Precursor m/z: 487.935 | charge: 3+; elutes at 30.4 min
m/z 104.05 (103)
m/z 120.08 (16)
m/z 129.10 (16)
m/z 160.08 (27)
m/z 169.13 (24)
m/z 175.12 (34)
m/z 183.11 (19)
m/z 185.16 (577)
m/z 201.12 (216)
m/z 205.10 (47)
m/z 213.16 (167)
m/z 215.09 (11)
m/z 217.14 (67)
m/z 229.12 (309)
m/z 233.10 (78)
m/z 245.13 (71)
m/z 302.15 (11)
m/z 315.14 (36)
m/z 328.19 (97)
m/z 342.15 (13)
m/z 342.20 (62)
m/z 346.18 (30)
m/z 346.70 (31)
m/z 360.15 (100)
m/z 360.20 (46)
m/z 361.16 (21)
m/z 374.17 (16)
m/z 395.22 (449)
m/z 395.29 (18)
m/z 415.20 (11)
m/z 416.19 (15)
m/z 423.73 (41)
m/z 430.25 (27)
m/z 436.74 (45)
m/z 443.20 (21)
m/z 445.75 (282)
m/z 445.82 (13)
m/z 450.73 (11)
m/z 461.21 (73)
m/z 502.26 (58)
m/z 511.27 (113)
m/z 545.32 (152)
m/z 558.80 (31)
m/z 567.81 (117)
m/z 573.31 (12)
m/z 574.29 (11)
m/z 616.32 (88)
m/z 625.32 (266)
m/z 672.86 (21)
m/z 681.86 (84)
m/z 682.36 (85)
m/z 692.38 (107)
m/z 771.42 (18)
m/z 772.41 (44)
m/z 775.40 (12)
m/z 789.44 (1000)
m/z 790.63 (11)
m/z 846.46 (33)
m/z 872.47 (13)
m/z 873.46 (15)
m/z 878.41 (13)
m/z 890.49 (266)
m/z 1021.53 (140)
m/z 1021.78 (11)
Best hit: VLDLMTPFGKGQR
Estimated probability: 99%
Modifications: none; Intensity explained: 91%; Bond coverage: 10 of 12; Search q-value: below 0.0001; Precursor neutral mass: 1460.783 Da
Peak identities:
789.44 y7
185.16 a2
395.22 y7^2+
229.12 int. LD
445.75 y8^2+
625.32 y11^2+
890.49 y8
201.12 int. LD-CO
213.16 b2
545.32 y5
1021.53 y9
567.81 y10^2+
511.27 y9^2+
692.38 y6
104.05 imm. M
328.19 b3
616.32 y11-H2O^2+
682.36 y12^2+ isotope
681.86 y12^2+
233.10 int. MT
461.21 int. DLMT
245.13 int. LM
217.14 int. LM-CO
342.20 int. LDL
502.26 y9-H2O^2+
205.10 int. MT-CO
360.20 y3
436.74 y8-H2O^2+
772.41 y7-NH3
175.12 y1
558.80 y10-H2O^2+
346.70 y6^2+
346.18 int. LMT
430.25 int. PFGK
672.86 y12-H2O^2+
120.08 imm. F
873.46 y8-NH3
872.47 y8-H2O
302.15 int. PFG
215.09 int. MT-H2O

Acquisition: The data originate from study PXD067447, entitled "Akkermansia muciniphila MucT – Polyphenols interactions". Sample: Akkermansia muciniphila ATCC BAA-835. Sample conditions: strain: MucT (ATCC BAA-835); material: cells; medium: basal medium; treatment: vehicle control; time: 21 h. Peptides were generated by digestion with trypsin. Acquired on Orbitrap Exploris 480 with HCD.